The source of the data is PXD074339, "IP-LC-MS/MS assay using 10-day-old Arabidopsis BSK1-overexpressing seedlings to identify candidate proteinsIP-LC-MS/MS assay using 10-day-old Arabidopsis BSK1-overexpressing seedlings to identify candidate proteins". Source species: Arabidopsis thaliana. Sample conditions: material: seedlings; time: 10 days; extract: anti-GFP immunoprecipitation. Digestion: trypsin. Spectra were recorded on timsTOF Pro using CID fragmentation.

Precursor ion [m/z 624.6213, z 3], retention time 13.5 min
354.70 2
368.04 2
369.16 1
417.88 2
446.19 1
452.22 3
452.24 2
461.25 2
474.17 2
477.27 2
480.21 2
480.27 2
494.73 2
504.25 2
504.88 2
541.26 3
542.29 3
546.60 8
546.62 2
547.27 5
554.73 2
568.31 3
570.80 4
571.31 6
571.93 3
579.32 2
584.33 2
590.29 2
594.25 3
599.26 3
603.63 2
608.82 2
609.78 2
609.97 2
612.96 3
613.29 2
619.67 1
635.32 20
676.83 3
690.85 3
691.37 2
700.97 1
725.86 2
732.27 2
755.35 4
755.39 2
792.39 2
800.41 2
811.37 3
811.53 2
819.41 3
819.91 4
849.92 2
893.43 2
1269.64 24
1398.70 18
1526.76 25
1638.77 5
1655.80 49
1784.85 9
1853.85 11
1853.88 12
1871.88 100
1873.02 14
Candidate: SEEQEEGYRK(cam)PSYGR
Chance of being right: 55%
Runners-up: none in contention
Neutral mass: 1870.842 Da
Annotation: a4+ (446.19), y7-NH3++ (452.24), b4+ (474.17), y8++ (542.29), b9++ (554.73), y9++ (570.80), y9++ 13C (571.31), y10++ (635.32), y11-H2O++ (690.85), b6+ (732.27), y12-NH3++ (755.35), y10+ (1269.64), y11+ (1398.70), y12+ (1526.76), y13-NH3+ (1638.77), y13+ (1655.80), y14+ (1784.85)